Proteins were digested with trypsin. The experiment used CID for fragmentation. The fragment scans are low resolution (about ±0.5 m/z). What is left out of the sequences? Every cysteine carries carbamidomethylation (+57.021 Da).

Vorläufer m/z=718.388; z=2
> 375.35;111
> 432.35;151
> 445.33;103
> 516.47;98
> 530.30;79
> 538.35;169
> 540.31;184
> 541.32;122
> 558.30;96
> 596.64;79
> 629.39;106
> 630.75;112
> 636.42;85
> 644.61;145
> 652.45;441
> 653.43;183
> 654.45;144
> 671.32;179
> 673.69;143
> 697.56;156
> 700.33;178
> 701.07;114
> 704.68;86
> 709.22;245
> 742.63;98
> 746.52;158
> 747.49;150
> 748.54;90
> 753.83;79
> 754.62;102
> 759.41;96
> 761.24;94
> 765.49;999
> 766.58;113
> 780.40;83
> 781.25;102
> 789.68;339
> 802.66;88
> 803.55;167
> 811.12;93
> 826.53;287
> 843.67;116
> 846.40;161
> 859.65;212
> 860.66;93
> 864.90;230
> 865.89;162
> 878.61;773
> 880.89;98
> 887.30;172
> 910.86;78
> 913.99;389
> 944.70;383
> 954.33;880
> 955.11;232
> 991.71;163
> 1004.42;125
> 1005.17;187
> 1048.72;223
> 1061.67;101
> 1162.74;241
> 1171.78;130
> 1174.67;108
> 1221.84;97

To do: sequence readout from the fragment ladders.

The precursor has m/z 718.388 and charge 2+, which gives a neutral mass of 1434.761 Da.

Take water plus a proton (19.018) as the start and read the y series from the C-terminus:
y 375.35: +356.33 = a gap of unknown composition
y 538.35: +163.00 = Y
y 652.45: +114.10 = N
y 765.49: +113.04 = L/I
y 878.61: +113.12 = L/I
y 991.71: +113.10 = L/I
y 1048.72: +57.01 = G
y 1162.74: +114.02 = N
Last y ion to MH+: 273.03 = possibly C(+57.02) + L/I, or S + W

b ions, from the N-terminus, starting at a proton (1.007):
b 445.33: +444.32 = a gap of unknown composition
b 558.30: +112.97 = L/I
b 1061.67: +503.37 = a gap of unknown composition
b 1174.67: +113.00 = L/I
Whole peptide (MH+, less water) minus the last b ion: 243.09 = possibly D + K/Q, or E + N, or G + W, or R + S

The steps fix (273.03 Da)NGLLLNYL(243.09 Da), where a mass stands for residues that they leave open. Read L as L or I.

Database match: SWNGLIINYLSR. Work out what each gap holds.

273.03: SW, 273.111 by calculation
243.09: SR, 243.133 by calculation
Calculated mass 1434.762 Da; observed 1434.761 Da.

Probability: 99%
Fragment matches: y6 at 765.49; y7 at 878.61; y5 at 652.45; y10 at 1162.74; y9 at 1048.72; b5-H2O at 540.31; y4 at 538.35; y8 at 991.71; y6 13C at 766.58; y3 at 375.35; b10 at 1174.67; b4 at 445.33; b9 at 1061.67; b5 at 558.30; a5 at 530.30